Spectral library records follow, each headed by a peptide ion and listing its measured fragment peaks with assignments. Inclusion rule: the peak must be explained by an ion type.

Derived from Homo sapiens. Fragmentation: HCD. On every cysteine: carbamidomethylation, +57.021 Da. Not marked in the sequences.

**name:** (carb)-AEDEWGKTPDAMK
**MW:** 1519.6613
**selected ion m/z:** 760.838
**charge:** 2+
m/z,Intensity,Annotation
115.051,0.33,b1
129.102,1.00,y1-H2O
130.086,0.37,y1-NH3
147.113,0.64,y1
159.092,0.36,Imm-W
186.123,0.12,GK internal
227.067,0.11,ED-H2O internal
244.092,0.43,b2
245.077,0.48,ED internal
278.153,0.22,y2
284.124,0.20,PDA internal
349.191,0.24,y3
359.120,0.32,b3
374.121,0.15,EDE internal
415.165,0.11,PDAM internal
488.161,0.15,b4
561.270,0.58,y5
662.318,0.37,y6
847.434,0.47,y8
1033.512,0.18,y9
//
Confidence: 99%

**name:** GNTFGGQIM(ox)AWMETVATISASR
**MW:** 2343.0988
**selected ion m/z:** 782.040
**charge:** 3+
m/z,Intensity,Annotation
120.080,0.10,Imm-F
159.091,0.18,Imm-W
172.070,0.07,b2
175.118,0.04,y1
245.124,0.04,a3
255.107,0.04,b3-H2O
261.088,0.04,ME internal
273.117,0.12,b3
333.187,0.15,y3
402.171,0.04,b4-H2O
420.221,0.35,y4
533.302,0.21,y5
634.349,0.48,y6
687.378,0.07,y7-H2O
705.386,1.00,y7
804.455,0.22,y8
905.509,0.18,y9
976.417,0.08,b10-NH3
993.436,0.08,b10
1016.545,0.06,y10-H2O
1034.549,0.19,y10
1162.477,0.04,b11-NH3
1165.574,0.10,y11
1179.513,0.09,b11
1522.624,0.05,b14-H2O
//
Confidence: 99%

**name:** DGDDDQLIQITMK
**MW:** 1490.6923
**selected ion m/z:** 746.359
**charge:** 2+
m/z,Intensity,Annotation
101.072,0.19,Imm-Q
129.103,0.35,y1-H2O
130.087,0.28,y1-NH3
145.061,0.22,a2
147.113,0.61,y1
173.057,0.52,b2
216.099,0.17,DQ-CO internal
231.063,0.18,DD internal
242.151,0.32,QL internal
244.094,0.24,DQ internal
270.073,0.16,b3-H2O
278.154,0.37,y2
288.084,0.52,b3
355.236,0.17,QLI internal
359.123,0.15,DDQ internal
379.203,1.00,y3
385.100,0.22,b4-H2O
403.111,0.35,b4
492.287,0.53,y4
500.128,0.21,b5-H2O
518.138,0.24,b5
602.336,0.15,y5-H2O
603.322,0.31,y5-NH3
620.346,0.67,y5
628.181,0.18,b6-H2O
733.431,0.84,y6
759.284,0.19,b7
846.518,0.46,y7
//
Confidence: 99%

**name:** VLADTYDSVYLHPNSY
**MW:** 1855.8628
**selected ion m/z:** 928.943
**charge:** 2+
m/z,Intensity,Annotation
110.072,0.19,Imm-H
136.076,0.29,Imm-Y
185.129,0.10,LA internal
185.166,1.00,a2
212.103,0.14,PN internal
213.160,0.75,b2
217.083,0.12,DT internal
235.120,0.09,HP internal
284.198,0.14,b3
288.120,0.14,ADT internal
300.156,0.06,LAD internal
362.136,0.09,DTY-H2O internal
380.147,0.05,DTY internal
399.223,0.13,b4
414.215,0.14,YLH internal
480.211,0.40,y4
500.274,0.05,b5
599.264,0.16,y5-H2O
617.269,0.20,y5
730.363,0.12,y6
893.420,0.26,y7
1079.511,0.11,y9
1194.549,0.18,y10
//
Confidence: 99%

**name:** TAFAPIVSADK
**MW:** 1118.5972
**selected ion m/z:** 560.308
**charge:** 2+
m/z,Intensity,Annotation
120.081,0.77,Imm-F
129.103,0.10,y1-H2O
130.087,0.05,y1-NH3
145.098,0.72,a2
147.113,0.07,y1
173.093,0.49,b2
183.150,0.24,PI-CO internal
191.119,0.18,AF-CO internal
211.145,0.18,PI internal
219.114,0.11,AF internal
262.140,0.05,y2
302.151,0.08,b3-H2O
310.214,0.10,PIV internal
320.161,0.39,b3
333.177,0.09,y3
365.212,0.38,y7++
373.174,0.06,VSAD internal
391.198,0.03,b4
420.210,0.32,y4
519.280,0.38,y5
583.312,0.12,PIVSAD internal
632.364,0.09,y6
711.412,0.04,y7-H2O
729.417,1.00,y7
800.455,0.26,y8
947.523,0.30,y9
//
Confidence: 99%

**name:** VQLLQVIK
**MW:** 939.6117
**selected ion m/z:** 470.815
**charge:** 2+
m/z,Intensity,Annotation
129.103,0.04,y1-H2O
130.087,0.02,y1-NH3
147.113,0.10,y1
200.140,0.02,a2
211.108,0.18,b2-NH3
228.135,0.58,b2
260.196,0.02,y2
341.219,0.12,b3
355.235,0.04,QLL internal
359.266,0.07,y3
421.279,0.07,y7++
426.309,0.02,a4
454.301,0.07,b4
462.300,0.02,p-NH3++
487.325,0.06,y4
600.410,0.24,y5
681.430,0.02,b6
713.493,1.00,y6
824.527,0.15,y7-NH3
841.554,0.12,y7
//
Confidence: 99%